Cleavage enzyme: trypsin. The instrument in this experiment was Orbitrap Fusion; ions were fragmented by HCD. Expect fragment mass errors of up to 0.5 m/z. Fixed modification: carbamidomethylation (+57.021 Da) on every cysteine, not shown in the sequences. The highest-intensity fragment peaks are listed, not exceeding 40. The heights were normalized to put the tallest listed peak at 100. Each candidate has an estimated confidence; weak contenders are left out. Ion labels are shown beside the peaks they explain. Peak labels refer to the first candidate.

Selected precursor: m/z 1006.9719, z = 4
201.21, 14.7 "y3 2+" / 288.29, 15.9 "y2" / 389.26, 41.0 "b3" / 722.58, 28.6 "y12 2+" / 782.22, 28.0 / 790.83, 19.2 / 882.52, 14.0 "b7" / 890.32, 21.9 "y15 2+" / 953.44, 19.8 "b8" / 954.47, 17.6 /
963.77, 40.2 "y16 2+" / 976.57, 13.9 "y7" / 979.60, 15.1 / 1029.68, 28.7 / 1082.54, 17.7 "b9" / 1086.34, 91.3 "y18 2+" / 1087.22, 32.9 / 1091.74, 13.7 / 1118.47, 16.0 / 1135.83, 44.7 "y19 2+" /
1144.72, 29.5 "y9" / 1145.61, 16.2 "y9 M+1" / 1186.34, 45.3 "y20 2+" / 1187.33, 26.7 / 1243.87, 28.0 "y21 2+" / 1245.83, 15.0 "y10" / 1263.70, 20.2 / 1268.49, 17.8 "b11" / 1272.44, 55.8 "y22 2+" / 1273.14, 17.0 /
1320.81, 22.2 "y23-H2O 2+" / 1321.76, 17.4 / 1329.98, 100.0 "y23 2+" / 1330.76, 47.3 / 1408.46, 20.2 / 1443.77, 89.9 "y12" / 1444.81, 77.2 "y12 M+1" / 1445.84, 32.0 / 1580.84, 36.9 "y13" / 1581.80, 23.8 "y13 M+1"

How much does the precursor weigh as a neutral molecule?
Subtract 1.00728 from the m/z and multiply the result by 4: 4023.858 Da.

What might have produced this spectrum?
FLQMCDSAEEGVDGDTVNMFVVHPTTPAQYFHLLR
Match confidence: confident
Also possible: none

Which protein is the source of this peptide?
2-oxoadipate dehydrogenase complex component E1 (DHTKD1, Q96HY7), residues 716 to 750.